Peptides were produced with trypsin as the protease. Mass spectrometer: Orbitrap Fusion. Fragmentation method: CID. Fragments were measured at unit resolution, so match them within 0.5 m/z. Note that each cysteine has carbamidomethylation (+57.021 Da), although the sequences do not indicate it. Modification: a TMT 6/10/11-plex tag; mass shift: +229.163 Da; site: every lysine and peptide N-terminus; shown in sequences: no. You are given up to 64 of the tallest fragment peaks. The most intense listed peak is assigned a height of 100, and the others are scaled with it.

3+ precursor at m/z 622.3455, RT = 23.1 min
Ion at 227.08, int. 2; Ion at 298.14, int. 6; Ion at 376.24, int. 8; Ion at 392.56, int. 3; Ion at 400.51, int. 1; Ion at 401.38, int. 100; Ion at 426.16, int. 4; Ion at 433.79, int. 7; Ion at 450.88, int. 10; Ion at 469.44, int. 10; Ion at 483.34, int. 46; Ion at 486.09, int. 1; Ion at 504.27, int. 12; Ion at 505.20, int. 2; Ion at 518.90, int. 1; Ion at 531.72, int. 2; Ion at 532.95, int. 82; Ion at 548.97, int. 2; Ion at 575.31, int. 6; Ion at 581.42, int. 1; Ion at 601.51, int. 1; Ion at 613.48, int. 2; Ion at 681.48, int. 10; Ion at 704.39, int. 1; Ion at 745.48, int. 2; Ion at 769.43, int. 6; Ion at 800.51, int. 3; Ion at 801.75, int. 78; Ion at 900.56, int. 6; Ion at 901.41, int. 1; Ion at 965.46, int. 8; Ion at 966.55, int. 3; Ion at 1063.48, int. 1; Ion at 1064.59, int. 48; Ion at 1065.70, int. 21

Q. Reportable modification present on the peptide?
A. No, there is none to report.

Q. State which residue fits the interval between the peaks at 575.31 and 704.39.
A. Spacing 129.08 -> glutamate (E), residue mass 129.04.

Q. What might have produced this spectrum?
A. DFYNPVVPEAQK (confidence 99%)

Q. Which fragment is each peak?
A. y1 (376.24); y5(2+) (401.38); b5(2+) (433.79); y6(2+) (450.88); b6(2+) (483.34); y2 (504.27); y2 isotope (505.20); b7(2+) (532.95); y3 (575.31); b10(2+) (681.48); y4 (704.39); b4 (769.43); y6 (900.56); y6 isotope (901.41); b6 (965.46); b6 isotope (966.55); b7 (1064.59); b7 isotope (1065.70)